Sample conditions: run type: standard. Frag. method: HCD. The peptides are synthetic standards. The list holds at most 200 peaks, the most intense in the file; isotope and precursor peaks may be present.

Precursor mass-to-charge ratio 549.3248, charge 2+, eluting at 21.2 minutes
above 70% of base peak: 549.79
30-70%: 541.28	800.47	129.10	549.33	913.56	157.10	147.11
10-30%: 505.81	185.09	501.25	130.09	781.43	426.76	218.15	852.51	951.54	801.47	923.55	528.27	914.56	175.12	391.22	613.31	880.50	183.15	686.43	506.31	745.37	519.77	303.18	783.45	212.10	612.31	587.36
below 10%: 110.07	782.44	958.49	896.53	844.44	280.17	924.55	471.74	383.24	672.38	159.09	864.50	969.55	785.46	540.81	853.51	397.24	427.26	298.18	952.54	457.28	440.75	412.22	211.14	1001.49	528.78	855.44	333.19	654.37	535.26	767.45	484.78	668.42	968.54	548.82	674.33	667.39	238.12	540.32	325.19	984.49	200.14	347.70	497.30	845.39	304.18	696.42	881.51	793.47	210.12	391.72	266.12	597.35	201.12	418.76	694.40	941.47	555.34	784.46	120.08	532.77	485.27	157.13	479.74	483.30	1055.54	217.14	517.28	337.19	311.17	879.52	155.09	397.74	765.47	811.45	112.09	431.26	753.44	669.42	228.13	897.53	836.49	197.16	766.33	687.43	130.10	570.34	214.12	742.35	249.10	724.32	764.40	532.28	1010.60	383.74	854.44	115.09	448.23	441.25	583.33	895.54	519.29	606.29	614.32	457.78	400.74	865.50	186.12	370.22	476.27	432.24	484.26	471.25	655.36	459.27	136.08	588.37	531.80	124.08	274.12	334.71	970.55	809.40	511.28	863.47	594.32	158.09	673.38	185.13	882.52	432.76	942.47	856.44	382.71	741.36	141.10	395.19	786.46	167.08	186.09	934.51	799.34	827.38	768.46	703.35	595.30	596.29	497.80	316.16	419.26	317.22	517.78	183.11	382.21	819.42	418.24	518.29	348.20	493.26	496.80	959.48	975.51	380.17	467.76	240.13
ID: SPLNVRNVAK (confident, 99%)
Chemical formula: C47H84N16O14
Monoisotopic mass: 1096.6353 Da
Precursor error: -0.2 ppm
Intensity explained: 51%
Annotated peaks:
| m/z | ion |
|---|---|
| 147.11 | y(1) +K |
| 218.15 | y(2) +A |
| 317.22 | y(3) +V |
| 431.26 | y(4) +N |
| 587.36 | y(5) +R |
| 686.43 | y(6) +V |
| 800.47 | y(7) +N |
| 400.74 | y(7)++ |
| 913.56 | y(8) +L |
| 457.28 | y(8)++ |
| 1010.60 | y(9) +P |
| 505.81 | y(9)++ |
| 185.09 | b(2) +SP |
| 298.18 | b(3) +L |
| 412.22 | b(4) +N |
| 667.39 | b(6) +VR |
| 781.43 | b(7) +N |
| 391.22 | b(7)++ |
| 880.50 | b(8) +V |
| 440.75 | b(8)++ |
| 951.54 | b(9) +A |
| 476.27 | b(9)++ |
| 129.10 | y(1)-H2O |
| 130.09 | y(1)-NH3 |
| 200.14 | y(2)-H2O |
| 201.12 | y(2)-NH3 |
| 570.34 | y(5)-NH3 |
| 783.45 | y(7)-NH3 |
| 896.53 | y(8)-NH3 |
| 497.30 | y(9)-NH3++ |
| 167.08 | b(2)-H2O |
| 280.17 | b(3)-H2O |
| 395.19 | b(4)-NH3 |
| 764.40 | b(7)-NH3 |
| 382.21 | b(7)-H2O++ |
| 382.71 | b(7)-NH3++ |
| 863.47 | b(8)-NH3 |
| 432.24 | b(8)-NH3++ |
| 934.51 | b(9)-NH3 |
| 467.76 | b(9)-NH3++ |
| 157.10 | a(2) |
| 753.44 | a(7) |
| 852.51 | a(8) |
| 923.55 | a(9) |
| 540.32 | precursor-H2O++ |
| 540.81 | precursor-NH3++ |
| 549.33 | precursor++ |
| 183.15 | internal PL-CO |
| 186.12 | internal NV-CO |
| 211.14 | internal PL |
| 214.12 | internal NV |
| 228.13 | internal LN |
| 325.19 | internal PLN |
| 370.22 | internal NVR |
| 441.25 | internal RNVA |
| 483.30 | internal LNVR |
| 484.26 | internal NVRN |
| 694.40 | internal PLNVRN |
| 112.09 | immonium R-NH3 |
| 130.10 | y(1)-H2O iso1 |
| 186.09 | b(2) iso1 |
| 391.72 | b(7)++ iso1 |
| 457.78 | y(8)++ iso1 |
| 497.80 | y(9)-NH3++ iso1 |
| 506.31 | y(9)++ iso1 |
| 588.37 | y(5) iso1 |
| 687.43 | y(6) iso1 |
| 782.44 | b(7) iso1 |
| 784.46 | y(7)-NH3 iso1 |
| 801.47 | y(7) iso1 |
| 853.51 | a(8) iso1 |
| 881.51 | b(8) iso1 |
| 882.52 | b(8) iso2 |
| 897.53 | y(8)-NH3 iso1 |
| 914.56 | y(8) iso1 |
| 924.55 | a(9) iso1 |
| 952.54 | b(9) iso1 |